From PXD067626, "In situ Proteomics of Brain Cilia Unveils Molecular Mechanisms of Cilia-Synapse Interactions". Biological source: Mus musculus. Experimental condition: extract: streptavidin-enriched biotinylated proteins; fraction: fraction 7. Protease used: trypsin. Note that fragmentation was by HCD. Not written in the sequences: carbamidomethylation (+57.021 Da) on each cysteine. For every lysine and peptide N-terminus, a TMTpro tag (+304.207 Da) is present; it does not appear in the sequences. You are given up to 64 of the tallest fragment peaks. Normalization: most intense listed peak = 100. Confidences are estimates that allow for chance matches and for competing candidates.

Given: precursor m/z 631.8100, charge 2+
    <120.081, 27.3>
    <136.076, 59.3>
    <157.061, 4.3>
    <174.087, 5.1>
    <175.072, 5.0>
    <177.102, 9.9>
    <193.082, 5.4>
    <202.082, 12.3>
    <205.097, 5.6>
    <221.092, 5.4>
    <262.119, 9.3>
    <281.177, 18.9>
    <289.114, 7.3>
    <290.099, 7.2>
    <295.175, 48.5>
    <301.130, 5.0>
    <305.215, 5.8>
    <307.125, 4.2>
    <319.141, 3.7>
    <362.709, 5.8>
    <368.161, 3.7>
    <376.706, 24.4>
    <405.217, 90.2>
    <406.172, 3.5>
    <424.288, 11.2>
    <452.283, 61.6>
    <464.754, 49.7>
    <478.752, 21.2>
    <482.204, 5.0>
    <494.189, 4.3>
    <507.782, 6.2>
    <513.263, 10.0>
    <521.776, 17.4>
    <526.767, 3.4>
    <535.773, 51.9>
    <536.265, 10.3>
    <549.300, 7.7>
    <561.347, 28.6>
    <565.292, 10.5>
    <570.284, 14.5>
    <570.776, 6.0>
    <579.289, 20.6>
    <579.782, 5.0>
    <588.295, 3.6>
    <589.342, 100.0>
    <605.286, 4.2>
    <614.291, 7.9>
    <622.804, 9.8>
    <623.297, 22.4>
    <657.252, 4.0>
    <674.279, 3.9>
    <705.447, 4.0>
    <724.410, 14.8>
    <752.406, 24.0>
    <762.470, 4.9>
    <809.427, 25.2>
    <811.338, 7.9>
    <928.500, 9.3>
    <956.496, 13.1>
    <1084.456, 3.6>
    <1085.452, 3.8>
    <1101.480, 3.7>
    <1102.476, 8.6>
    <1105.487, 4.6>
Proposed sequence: FHYGFNSS
Chance of being right: 0.99
PTMs: only the fixed ones; Calculated monoisotopic mass: 1261.6052 Da; Source protein: Epoxide hydrolase 1 (Ephx1, Q9D379); Location: 81-88; Species: Mus musculus; Measured neutral mass: 1261.605 Da; Peptide ends: one end was not made by the enzyme; Order not fixed by the main ion series: none
Matched peaks:
193.082: y2
307.125: y3
674.279: y6
811.338: y7
406.172: y7++
452.283: b1
589.342: b2
752.406: b3
809.427: b4
405.217: b4++
956.496: b5
478.752: b5++
535.773: b6++
579.289: b7++
175.072: y2-H2O
289.114: y3-H2O
290.099: y3-NH3
494.189: y5-NH3
657.252: y6-NH3
526.767: b6-H2O++
570.284: b7-H2O++
570.776: b7-NH3++
424.288: a1
561.347: a2
724.410: a3
928.500: a5
622.804: parent-H2O++
623.297: parent-NH3++
174.087: internal NS-CO
177.102: internal GF-CO
202.082: internal NS
205.097: internal GF
221.092: internal YG
262.119: internal FN
301.130: internal HY
319.141: internal GFN
368.161: internal YGF
482.204: internal YGFN
120.081: imm. F
136.076: imm. Y
305.215: cleaved tag